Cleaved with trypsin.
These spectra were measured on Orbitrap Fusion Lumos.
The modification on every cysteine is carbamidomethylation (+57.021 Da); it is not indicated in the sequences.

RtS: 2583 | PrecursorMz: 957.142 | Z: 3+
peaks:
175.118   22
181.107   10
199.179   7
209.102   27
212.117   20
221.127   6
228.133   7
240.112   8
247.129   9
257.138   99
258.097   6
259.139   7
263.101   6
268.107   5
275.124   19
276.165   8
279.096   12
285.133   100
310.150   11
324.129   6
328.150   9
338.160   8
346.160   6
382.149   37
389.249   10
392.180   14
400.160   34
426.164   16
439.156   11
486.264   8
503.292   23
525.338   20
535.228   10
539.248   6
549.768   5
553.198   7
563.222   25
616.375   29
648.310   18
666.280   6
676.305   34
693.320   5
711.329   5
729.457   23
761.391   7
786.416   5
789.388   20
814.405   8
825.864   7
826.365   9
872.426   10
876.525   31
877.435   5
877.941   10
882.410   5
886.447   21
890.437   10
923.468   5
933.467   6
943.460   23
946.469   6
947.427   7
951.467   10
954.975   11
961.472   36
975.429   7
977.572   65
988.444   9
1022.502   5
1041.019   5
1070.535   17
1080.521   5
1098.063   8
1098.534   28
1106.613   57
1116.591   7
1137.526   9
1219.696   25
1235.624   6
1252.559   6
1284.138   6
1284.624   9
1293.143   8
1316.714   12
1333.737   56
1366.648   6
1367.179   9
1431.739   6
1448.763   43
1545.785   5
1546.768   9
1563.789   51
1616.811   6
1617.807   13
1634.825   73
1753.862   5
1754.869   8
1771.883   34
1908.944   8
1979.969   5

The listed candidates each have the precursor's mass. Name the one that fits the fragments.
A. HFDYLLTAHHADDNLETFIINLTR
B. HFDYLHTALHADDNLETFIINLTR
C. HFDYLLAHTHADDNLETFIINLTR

Answer: A
Matched b and y ions per candidate: 34 for A, 27 for B and 29 for C.

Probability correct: 0.99
Annotated peaks: 175.118 -> y1+, 276.165 -> y2+, 389.249 -> y3+, 503.292 -> y4+, 616.375 -> y5+, 729.457 -> y6+, 876.525 -> y7+, 977.572 -> y8+, 1106.613 -> y9+, 1219.696 -> y10+, 1333.737 -> y11+, 1448.763 -> y12+, 1563.789 -> y13+, 1634.825 -> y14+, 1771.883 -> y15+, 886.447 -> y15++, 1908.944 -> y16+, 954.975 -> y16++, 1979.969 -> y17+, 1041.019 -> y18++, 1235.624 -> y21++, 1293.143 -> y22++, 285.133 -> b2+, 400.160 -> b3+, 563.222 -> b4+, 676.305 -> b5+, 789.388 -> b6+, 890.437 -> b7+, 961.472 -> b8+, 1098.534 -> b9+, 549.768 -> b9++, 711.329 -> b12++, 825.864 -> b14++, 882.410 -> b15++, 259.139 -> y2-NH3+, 486.264 -> y4-NH3+, 1316.714 -> y11-NH3+, 1431.739 -> y12-NH3+, 1545.785 -> y13-H2O+, 1546.768 -> y13-NH3+, 1616.811 -> y14-H2O+, 1617.807 -> y14-NH3+, 1753.862 -> y15-H2O+, 1754.869 -> y15-NH3+, 877.435 -> y15-H2O++, 877.941 -> y15-NH3++, 946.469 -> y16-NH3++, 1284.138 -> y22-H2O++, 1284.624 -> y22-NH3++, 382.149 -> b3-H2O+, 872.426 -> b7-H2O+, 943.460 -> b8-H2O+, 1080.521 -> b9-H2O+, 988.444 -> b17-H2O++, 257.138 -> a2+, 535.228 -> a4+, 648.310 -> a5+, 761.391 -> a6+, 1070.535 -> a9+, 951.467 -> precursor-NH3+++, 181.107 -> internal AH-CO, 209.102 -> internal AH, 228.133 -> internal NL, 247.129 -> internal HH-CO, 263.101 -> internal FD, 275.124 -> internal HH, 279.096 -> internal DY, 310.150 -> internal TAH, 324.129 -> internal HAD, 346.160 -> internal AHH, 392.180 -> internal DYL, 426.164 -> internal FDY, 439.156 -> internal HADD, 539.248 -> internal FDYL, 826.365 -> b14++ 13C